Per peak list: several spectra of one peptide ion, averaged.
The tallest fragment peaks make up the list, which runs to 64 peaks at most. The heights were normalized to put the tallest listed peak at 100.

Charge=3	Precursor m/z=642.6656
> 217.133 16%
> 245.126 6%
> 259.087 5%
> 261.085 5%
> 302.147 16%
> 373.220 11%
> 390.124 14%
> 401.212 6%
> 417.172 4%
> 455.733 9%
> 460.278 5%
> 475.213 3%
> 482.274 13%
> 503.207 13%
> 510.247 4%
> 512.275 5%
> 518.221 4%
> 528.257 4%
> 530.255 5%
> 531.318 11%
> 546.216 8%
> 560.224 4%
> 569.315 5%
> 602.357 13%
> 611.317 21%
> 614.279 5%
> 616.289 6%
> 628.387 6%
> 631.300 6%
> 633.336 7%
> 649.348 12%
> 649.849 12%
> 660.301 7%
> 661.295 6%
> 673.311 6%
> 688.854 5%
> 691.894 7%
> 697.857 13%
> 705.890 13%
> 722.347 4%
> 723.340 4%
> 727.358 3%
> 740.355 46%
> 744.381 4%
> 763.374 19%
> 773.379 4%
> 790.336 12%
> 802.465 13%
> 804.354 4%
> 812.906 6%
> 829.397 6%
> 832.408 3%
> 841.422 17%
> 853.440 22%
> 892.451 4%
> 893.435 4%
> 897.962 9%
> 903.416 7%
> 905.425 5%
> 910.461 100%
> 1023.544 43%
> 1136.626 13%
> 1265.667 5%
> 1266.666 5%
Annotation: a2 at 217.133 | b2 at 245.126 | EE internal at 259.087 | ME internal at 261.085 | b3 at 302.147 | a4 at 373.220 | MEE internal at 390.124 | b4 at 401.212 | GVME internal at 417.172 | y8++ at 455.733 | y4 at 482.274 | MEEL internal at 503.207 | y9++ at 512.275 | y5 at 611.317 | y11++ at 633.336 | b6 at 661.295 | y12-H2O++ at 688.854 | y12++ at 697.857 | y6-H2O at 722.347 | y6-H2O 13C at 723.340 | y6 at 740.355 | y13++ at 763.374 | b7 at 790.336 | y14++ at 812.906 | y15-H2O++ at 832.408 | y15++ at 841.422 | y7 at 853.440 | y8-H2O at 892.451 | y8-NH3 at 893.435 | y16++ at 897.962 | b8 at 903.416 | y8 at 910.461 | y9 at 1023.544 | y10 at 1136.626 | y11 at 1265.667 | y11 13C at 1266.666
ID: MLGVMEELLGLEEGHIR, 99%
Chemical formula: C83H140N22O26S2
Calculated mass: 1924.9751 Da
Share of listed intensity explained: 73%

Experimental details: The specimen is from Zea mays. Peptides were fragmented with CID.